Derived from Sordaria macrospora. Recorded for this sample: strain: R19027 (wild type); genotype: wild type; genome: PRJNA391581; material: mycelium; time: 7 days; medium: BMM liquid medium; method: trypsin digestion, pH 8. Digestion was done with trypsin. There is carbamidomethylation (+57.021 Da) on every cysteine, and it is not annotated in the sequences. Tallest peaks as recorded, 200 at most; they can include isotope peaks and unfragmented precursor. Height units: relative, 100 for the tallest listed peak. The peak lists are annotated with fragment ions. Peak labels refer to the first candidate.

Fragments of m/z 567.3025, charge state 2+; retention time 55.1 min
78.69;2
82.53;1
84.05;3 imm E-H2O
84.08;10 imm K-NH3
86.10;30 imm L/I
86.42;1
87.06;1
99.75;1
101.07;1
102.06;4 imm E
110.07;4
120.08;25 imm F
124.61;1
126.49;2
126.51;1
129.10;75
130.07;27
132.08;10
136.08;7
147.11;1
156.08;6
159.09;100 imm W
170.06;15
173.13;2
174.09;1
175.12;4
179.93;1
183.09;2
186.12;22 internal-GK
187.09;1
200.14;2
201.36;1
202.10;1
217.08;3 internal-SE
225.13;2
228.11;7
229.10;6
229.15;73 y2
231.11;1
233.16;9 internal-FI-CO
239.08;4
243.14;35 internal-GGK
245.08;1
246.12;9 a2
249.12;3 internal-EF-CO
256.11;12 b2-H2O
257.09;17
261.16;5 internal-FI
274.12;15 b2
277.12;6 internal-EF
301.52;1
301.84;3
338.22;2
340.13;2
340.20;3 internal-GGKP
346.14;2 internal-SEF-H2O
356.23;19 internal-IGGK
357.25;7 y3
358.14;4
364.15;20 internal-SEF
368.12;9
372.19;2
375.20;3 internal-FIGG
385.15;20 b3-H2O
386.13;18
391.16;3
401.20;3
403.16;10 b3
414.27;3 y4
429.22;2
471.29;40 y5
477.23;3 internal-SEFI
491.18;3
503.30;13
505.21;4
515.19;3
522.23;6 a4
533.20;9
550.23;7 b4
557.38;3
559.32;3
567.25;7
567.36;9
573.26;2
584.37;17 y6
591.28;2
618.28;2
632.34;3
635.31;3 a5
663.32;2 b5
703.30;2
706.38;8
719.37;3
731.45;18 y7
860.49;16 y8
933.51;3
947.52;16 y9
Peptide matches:
#1 WSEFIGGKPL | almost certain
Molecular formula: C55H80N12O14; Calculated mass: 1132.5917 Da; Mass error: -1.1 ppm; Matched intensity: 63%; Backbone bonds with an ion: 8 of 9; From protein: Carbamoyl phosphate synthase arginine-specific large chain, mitochondrial (SMACR_04331, A0A8S9A1H8); Organism: Sordaria macrospora; Neutral mass: 1132.590 Da; Order not fixed by the main ion series: P9-L10